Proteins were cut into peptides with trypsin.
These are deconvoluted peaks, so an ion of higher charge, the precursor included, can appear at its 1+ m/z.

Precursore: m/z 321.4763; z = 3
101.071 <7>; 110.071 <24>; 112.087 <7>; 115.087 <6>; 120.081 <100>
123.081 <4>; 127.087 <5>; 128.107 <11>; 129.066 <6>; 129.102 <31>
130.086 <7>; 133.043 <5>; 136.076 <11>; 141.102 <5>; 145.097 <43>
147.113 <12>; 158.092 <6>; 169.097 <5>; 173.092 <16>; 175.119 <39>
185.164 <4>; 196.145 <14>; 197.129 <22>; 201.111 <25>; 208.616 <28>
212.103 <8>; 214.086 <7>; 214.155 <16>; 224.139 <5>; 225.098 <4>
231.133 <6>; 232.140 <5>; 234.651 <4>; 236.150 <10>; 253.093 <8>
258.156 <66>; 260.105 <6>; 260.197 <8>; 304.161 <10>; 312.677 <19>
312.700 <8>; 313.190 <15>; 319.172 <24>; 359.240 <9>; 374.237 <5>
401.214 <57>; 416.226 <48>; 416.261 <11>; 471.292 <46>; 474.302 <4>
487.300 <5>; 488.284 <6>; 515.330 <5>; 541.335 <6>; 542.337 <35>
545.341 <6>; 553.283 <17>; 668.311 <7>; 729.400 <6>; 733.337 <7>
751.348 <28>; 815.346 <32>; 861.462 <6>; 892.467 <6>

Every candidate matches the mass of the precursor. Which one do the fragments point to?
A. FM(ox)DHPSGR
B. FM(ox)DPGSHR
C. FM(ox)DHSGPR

A.

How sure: 0.99
Explained peaks: 175.119 [y1], 232.140 [y2], 319.172 [y3], 416.226 [y4], 208.616 [y4 2+], 553.283 [y5], 668.311 [y6], 815.346 [y7], 158.092 [y1-NH3], 751.348 [y7-CH4SO], 110.071 [immonium H], 112.087 [immonium R-NH3], 120.081 [immonium F]